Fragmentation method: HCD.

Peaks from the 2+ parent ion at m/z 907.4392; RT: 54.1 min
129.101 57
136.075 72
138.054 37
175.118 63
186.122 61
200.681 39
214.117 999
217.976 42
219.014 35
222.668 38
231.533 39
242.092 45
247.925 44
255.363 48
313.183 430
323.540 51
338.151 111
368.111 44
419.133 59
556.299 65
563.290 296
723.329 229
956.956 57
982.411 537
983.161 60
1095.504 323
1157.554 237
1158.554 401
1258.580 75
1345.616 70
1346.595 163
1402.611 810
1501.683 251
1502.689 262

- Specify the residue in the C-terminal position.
  Arginine (R)

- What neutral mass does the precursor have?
  1812.864 Da, where the mass equals 2 times (m/z − 1.00728).

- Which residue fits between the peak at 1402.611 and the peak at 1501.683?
  The separation is 99.072, consistent with valine (V) at residue mass 99.068.

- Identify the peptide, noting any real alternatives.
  {"VNVVGSYLC[Carbamidomethyl]VC[Carbamidomethyl]PAGYR": "very strong"}

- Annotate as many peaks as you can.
  y1 +R: 175.118
y5: 563.290
y6 +C[Carbamidomethyl]: 723.329
y8 +C[Carbamidomethyl]V: 982.411
y9 +L: 1095.504
y10 +Y: 1258.580
y11 +S: 1345.616
y12 +G: 1402.611
y13 +V: 1501.683
b2 +VN: 214.117
b3 +V: 313.183
b6 +VGS: 556.299
a2: 186.122
Imm-Y: 136.075
y13 13C: 1502.689

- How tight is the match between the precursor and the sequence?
  The error is -0.7 ppm relative to the theoretical m/z of 907.4398.

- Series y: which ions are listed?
  y1, y5, y6, y8, y9, y10, y11, y12 and y13.

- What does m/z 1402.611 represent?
  The peak at m/z 1402.611 belongs to y12, i.e. the last 12 residues (GSYLCVCPAGYR), charge 1+.

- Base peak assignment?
  m/z 214.117 is assigned as b2, that is, the first 2 residues (VN), charge 1+.